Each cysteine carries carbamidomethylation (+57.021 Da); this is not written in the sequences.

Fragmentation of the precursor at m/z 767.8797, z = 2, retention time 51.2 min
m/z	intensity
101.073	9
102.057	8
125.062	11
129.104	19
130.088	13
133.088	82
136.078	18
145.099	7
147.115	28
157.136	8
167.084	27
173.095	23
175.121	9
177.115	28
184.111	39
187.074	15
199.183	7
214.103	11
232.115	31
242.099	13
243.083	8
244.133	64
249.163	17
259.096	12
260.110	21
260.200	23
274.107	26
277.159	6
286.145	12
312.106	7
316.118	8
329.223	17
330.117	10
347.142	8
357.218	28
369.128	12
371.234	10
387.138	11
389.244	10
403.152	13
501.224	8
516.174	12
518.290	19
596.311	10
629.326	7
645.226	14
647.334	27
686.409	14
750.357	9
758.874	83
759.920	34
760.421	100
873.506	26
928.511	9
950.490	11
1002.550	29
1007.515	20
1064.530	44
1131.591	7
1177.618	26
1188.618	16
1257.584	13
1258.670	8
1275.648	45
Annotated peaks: y1 (147.115), y2 (260.200), y3 (389.244), y4 (518.290), y5 (647.334), y6 (760.421), y7 (873.506), y8 (1002.550), y9 (1131.591), y10 (1188.618), y11 (1275.648), b2 (260.110), b3 (347.142), y1-H2O (129.104), y1-NH3 (130.088), y3-H2O (371.234), y5-H2O (629.326), b2-H2O (242.099), b2-NH3 (243.083), b3-NH3 (330.117), b4-NH3 (387.138), b6-NH3 (645.226), a1 (101.073), a2 (232.115), prec-H2O 2+ (758.874), GE internal (187.074), EE internal (259.096), SGE internal (274.107), GEE internal (316.118), SGEE internal (403.152), LEEE internal (501.224), immonium E (102.057)
Proposed sequence: QMSGEEILEEEIK (almost certain)
Molecular formula: C64H107N15O26S; Intensity explained: 51%; Bonds covered: 11 of 12; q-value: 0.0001; Observed mass: 1533.745 Da; Order not shown by the fragments: Q1-M2
Looks chimeric with: TAAILGGPWAAQSYK, 2+, precursor 767.42. Ions: b2 (173.095), b3 (244.133), b4 (357.218), y5 (596.311), y8 (950.490), y9 (1007.515), y10 (1064.530), y11 (1177.618)

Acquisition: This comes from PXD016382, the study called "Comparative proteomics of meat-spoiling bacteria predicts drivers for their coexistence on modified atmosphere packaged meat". Recorded for this sample: material: bacterial cells; medium: meat simulation medium; time: exponential growth phase. Proteolysis: trypsin. Instrument = Q Exactive HF-X; fragmentation = HCD.